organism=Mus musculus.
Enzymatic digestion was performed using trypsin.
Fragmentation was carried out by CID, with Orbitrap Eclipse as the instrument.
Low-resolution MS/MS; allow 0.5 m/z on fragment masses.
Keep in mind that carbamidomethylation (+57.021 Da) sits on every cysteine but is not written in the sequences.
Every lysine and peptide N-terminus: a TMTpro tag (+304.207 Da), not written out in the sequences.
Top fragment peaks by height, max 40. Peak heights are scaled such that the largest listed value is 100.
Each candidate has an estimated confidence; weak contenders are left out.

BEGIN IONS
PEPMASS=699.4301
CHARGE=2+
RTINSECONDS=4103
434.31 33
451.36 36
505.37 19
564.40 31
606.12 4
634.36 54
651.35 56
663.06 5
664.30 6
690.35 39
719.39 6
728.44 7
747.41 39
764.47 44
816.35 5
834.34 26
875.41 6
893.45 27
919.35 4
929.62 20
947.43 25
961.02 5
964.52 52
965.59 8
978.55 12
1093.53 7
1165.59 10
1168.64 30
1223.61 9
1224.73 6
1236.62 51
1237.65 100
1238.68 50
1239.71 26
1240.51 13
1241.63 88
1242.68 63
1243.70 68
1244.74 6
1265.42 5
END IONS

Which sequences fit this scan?
EAEISLK - 99%

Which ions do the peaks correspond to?
434.31 [b1] | 451.36 [y1] | 505.37 [b2] | 564.40 [y2] | 606.12 [a3] | 634.36 [b3] | 651.35 [y3] | 690.35 [prec-H2O²⁺] | 719.39 [a4] | 747.41 [b4] | 764.47 [y4] | 816.35 [b5-H2O] | 834.34 [b5] | 875.41 [y5-H2O] | 893.45 [y5] | 929.62 [b6-H2O] | 947.43 [b6] | 964.52 [y6] | 965.59 [y6+i]

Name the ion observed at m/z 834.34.
m/z 834.34, ion b5, the first 5 residues (EAEIS), charge 1+.

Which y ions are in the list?
y1, y2, y3, y4, y5 and y6.